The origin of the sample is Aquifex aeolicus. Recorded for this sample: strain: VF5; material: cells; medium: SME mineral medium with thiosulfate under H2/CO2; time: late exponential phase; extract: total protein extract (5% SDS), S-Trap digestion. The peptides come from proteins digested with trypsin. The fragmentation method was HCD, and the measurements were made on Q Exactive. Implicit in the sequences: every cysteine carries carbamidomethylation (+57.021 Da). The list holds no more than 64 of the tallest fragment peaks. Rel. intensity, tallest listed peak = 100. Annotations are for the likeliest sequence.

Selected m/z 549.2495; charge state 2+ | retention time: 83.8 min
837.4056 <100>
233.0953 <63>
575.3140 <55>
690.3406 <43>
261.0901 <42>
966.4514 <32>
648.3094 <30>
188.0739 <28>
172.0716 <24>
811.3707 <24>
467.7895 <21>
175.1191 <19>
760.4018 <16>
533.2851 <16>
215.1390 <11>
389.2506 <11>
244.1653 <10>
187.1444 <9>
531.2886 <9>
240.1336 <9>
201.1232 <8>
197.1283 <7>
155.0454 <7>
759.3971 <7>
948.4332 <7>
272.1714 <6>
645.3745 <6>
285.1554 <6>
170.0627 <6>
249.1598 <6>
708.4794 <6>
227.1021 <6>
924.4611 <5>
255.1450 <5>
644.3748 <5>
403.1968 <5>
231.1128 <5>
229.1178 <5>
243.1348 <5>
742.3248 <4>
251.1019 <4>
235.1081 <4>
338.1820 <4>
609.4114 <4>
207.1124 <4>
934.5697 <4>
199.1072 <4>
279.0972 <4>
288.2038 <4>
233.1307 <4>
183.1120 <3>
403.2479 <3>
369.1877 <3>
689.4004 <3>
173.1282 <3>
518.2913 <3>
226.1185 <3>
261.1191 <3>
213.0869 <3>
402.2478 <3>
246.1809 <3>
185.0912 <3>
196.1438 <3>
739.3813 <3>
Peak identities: 175.1191 (y1) | 288.2038 (y2) | 389.2506 (y3) | 518.2913 (y4) | 575.3140 (y5) | 690.3406 (y6) | 837.4056 (y7) | 966.4514 (y8) | 261.0901 (b2) | 948.4332 (y8-H2O) | 233.0953 (a2) | 187.1444 (internal TI-CO) | 197.1283 (internal TI-H2O) | 215.1390 (internal TI)
Proposed sequence: MEFDGETIR
Estimated probability: 0.99
Other possibilities: none in contention
Theoretical neutral mass: 1096.4859 Da
Explained intensity: 53%
Source protein: 3-isopropylmalate dehydratase large subunit (leuC, O67078)
Position in protein: 195-203
Peptide ends: one end was not made by the enzyme
Order taken from the database: none